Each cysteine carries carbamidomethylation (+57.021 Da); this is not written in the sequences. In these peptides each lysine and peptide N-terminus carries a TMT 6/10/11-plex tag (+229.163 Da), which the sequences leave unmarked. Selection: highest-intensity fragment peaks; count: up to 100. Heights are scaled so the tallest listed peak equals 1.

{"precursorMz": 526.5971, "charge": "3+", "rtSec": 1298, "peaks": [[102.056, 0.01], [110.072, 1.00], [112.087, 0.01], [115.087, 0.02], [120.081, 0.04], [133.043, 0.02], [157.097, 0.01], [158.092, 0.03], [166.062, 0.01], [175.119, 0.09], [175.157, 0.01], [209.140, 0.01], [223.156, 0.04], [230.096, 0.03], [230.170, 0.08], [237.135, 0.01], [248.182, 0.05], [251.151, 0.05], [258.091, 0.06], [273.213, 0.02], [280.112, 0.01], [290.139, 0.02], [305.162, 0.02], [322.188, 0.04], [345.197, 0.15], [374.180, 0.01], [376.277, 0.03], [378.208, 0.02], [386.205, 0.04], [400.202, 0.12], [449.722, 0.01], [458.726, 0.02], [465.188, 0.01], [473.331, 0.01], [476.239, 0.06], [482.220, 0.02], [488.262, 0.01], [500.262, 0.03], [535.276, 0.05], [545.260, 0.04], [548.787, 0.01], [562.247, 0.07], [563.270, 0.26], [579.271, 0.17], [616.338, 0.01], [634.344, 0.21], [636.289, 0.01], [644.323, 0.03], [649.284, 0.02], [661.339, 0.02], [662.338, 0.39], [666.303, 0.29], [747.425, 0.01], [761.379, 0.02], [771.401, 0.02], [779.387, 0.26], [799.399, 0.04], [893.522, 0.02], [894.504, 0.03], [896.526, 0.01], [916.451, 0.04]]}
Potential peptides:
  N[+0.9840]MSVHLSPCFR	99%
Mods: deamidation on N1
Chemical formula: C65[13C]4H109N18[15N]O19S2
Calculated mass: 1576.7693 Da
Mass error: +0.1 ppm
Explained intensity: 90%
Measured neutral mass: 1576.769 Da
Peak assignments:
| m/z | ion |
|---|---|
| 175.12 | y1 |
| 322.19 | y2 |
| 482.22 | y3 |
| 579.27 | y4 |
| 290.14 | y4^2 |
| 666.30 | y5 |
| 779.39 | y6 |
| 916.45 | y7 |
| 458.73 | y7^2 |
| 345.20 | b1 |
| 476.24 | b2 |
| 563.27 | b3 |
| 662.34 | b4 |
| 799.40 | b5 |
| 400.20 | b5^2 |
| 500.26 | b7^2 |
| 548.79 | b8^2 |
| 158.09 | y1-NH3 |
| 305.16 | y2-NH3 |
| 465.19 | y3-NH3 |
| 562.25 | y4-NH3 |
| 761.38 | y6-H2O |
| 449.72 | y7-H2O^2 |
| 545.26 | b3-H2O |
| 644.32 | b4-H2O |
| 535.28 | a3 |
| 634.34 | a4 |
| 771.40 | a5 |
| 209.14 | internal VH-CO |
| 223.16 | internal HL-CO |
| 230.10 | internal PC-CO |
| 237.14 | internal VH |
| 251.15 | internal HL |
| 258.09 | internal PC |
| 110.07 | imm H |
| 112.09 | imm R-NH3 |
| 120.08 | imm F |
| 133.04 | imm C(cam) |
| 230.17 | intact tag |

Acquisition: In terms of species, the sample is from Gallus gallus. Experimental condition: strain: specific-pathogen-free chicken; material: bursa of Fabricius; fraction: 8. The proteins underwent trypsin digestion. MS2 spectra: HCD, acquired on Q Exactive Plus.